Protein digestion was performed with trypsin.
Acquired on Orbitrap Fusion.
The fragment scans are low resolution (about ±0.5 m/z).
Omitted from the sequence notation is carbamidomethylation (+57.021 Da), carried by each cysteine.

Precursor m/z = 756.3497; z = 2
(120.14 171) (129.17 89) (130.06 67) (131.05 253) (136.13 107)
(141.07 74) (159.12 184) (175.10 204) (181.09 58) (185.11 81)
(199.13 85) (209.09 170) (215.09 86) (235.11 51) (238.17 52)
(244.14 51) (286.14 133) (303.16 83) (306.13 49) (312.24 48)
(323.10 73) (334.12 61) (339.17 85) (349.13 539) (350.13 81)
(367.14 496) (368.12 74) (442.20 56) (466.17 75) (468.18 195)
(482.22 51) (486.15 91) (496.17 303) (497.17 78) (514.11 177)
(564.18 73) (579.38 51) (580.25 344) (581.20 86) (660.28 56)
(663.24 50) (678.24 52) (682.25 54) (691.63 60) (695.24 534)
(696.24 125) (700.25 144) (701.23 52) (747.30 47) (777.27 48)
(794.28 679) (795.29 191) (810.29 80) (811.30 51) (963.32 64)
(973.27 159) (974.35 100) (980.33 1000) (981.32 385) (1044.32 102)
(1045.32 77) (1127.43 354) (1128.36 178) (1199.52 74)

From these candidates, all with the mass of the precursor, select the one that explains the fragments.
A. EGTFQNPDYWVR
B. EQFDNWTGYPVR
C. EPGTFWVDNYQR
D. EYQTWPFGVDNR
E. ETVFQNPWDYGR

The peptide is EPGTFWVDNYQR (C). Matched b and y ions stand at 3 for A, 3 for B, 10 for C, 3 for D and 3 for E.

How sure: 0.99
Fragment annotation: 175.10: y1, 303.16: y2, 466.17: y3, 580.25: y4, 695.24: y5, 794.28: y6, 980.33: y7, 1127.43: y8, 564.18: y8++, 286.14: y2-NH3, 678.24: y5-NH3, 777.27: y6-NH3, 963.32: y7-NH3, 209.09: b2-H2O, 367.14: b4-H2O, 514.11: b5-H2O, 700.25: b6-H2O, 199.13: a2, 747.30: prec-H2O++, 120.14: imm(F), 136.13: imm(Y), 159.12: imm(W), 581.20: y4 isotope, 696.24: y5 isotope, 795.29: y6 isotope, 981.32: y7 isotope, 1128.36: y8 isotope